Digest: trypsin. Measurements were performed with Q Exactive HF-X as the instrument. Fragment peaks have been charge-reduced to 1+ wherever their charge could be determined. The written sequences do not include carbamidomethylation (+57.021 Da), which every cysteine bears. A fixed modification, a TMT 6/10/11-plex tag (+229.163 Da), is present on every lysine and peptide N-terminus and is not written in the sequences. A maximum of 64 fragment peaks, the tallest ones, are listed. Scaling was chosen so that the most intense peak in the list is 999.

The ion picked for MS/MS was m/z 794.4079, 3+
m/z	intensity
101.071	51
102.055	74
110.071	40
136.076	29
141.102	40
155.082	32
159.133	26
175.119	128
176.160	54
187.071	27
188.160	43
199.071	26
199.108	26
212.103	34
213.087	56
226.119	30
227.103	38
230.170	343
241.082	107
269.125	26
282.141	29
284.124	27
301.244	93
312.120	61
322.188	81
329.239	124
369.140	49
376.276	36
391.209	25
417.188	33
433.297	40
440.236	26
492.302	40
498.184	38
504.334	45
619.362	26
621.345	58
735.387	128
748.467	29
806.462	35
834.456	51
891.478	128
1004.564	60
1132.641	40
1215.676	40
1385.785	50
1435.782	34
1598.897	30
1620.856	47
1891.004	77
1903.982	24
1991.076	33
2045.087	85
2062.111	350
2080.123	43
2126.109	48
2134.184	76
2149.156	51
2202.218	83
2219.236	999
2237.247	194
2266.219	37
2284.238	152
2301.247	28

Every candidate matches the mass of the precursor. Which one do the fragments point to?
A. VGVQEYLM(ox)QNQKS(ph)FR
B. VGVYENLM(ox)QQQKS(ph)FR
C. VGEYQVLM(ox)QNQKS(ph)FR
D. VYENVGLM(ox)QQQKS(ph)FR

Answer: D
Count the b and y ions that match: 3 for A, 5 for B, 3 for C and 9 for D.

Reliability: 99%
Peak identities: 230.170: whole tag | 891.478: b6 | 175.119: y1 | 735.387: b4 | 329.239: b1 | 301.244: a1 | 322.188: y2 | 102.055: imm(E) | 1004.564: b7 | 621.345: b3 | 834.456: b5 | 101.071: imm(Q) | 492.302: b2 | 1132.641: y7-H3PO4 | 806.462: a5 | 748.467: y4-H3PO4 | 136.076: imm(Y) | 391.209: y3-H3PO4